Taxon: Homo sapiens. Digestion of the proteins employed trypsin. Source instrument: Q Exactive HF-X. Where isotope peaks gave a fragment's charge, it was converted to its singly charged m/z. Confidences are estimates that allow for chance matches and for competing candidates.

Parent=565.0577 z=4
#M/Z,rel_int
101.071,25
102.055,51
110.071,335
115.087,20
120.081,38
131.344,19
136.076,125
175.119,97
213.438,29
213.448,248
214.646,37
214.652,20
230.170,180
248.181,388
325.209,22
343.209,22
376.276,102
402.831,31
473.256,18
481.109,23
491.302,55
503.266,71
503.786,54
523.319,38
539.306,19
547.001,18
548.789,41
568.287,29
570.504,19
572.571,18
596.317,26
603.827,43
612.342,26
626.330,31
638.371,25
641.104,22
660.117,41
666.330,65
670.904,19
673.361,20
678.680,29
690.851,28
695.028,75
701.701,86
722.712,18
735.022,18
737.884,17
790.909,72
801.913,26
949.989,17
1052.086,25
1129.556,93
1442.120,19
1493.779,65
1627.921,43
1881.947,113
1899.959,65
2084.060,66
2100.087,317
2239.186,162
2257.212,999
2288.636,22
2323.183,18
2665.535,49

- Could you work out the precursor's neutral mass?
  2256.202 Da, i.e. (m/z − 1.00728) × 4.

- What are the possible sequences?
  (+229.16)-RPGHSLEAEREQFDK(+229.16)
Match confidence: 99%

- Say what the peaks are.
  imm. Q at 101.071, imm. E at 102.055, imm. H at 110.071, imm. F at 120.081, cleaved tag at 230.170, y1 at 376.276, y2 at 491.302, b7++ at 503.786, b3-NH3 at 523.319, b8++ at 539.306, b9++ at 603.827, y8++ at 626.330, y3 at 638.371, b10-NH3++ at 673.361, y9++ at 690.851, b11-NH3++ at 737.884, y11++ at 790.909, b12-NH3++ at 801.913, y10 at 1493.779, b14 at 1881.947, p at 2257.212

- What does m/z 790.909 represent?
  At m/z 790.909 the ion is y11++, which denotes the last 11 residues (SLEAEREQFDK), charge 2+.